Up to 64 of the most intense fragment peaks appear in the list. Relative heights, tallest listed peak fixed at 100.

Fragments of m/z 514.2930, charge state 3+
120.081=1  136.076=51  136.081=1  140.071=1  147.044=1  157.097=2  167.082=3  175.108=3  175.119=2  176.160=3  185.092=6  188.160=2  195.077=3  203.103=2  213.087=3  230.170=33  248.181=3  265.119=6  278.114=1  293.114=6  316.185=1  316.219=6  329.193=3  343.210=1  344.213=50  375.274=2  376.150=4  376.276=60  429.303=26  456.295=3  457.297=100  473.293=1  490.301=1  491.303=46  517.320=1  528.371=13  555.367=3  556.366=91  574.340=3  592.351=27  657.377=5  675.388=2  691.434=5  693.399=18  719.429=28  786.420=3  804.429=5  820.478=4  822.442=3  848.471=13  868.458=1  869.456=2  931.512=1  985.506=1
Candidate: (+229.16)-NLVYETTDK(+229.16) (very strong)
Modifications: a TMT 6/10/11-plex tag on the N-terminus and a TMT 6/10/11-plex tag on K9 | Molecular formula: C63[13C]8H115N13[15N]2O22 | Intensity explained: 91% | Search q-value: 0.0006 | Measured neutral mass: 1539.857 Da | Termini: one end was not made by the enzyme | Order taken from the database: none
Peak labels:
imm. Y	136.08
int(TT-CO)	175.11
int(TT-H2O)	185.09
int(TT)	203.10
whole tag	230.17
int(YE-CO)	265.12
int(YE)	293.11
a1	316.22
b1	344.21
y1	376.28
a2	429.30
b2	457.30
y2-H2O	473.29
y2	491.30
a3	528.37
b3	556.37
y3-H2O	574.34
y3	592.35
y4-H2O	675.39
a4	691.43
y4	693.40
b4	719.43
y5-H2O	804.43
a5	820.48
y5	822.44
b5	848.47
b6-H2O	931.51
y6	985.51

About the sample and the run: Sampled organism(s): Homo sapiens. Sample conditions: material: lung tissue; clinical group: never-smoker lung adenocarcinoma without EGFR or ALK alteration; extract: tryptic peptides, high-pH reversed-phase fraction, global proteome; fraction: 16. Proteolysis was carried out with trypsin. Spectra were recorded on Q Exactive using HCD fragmentation.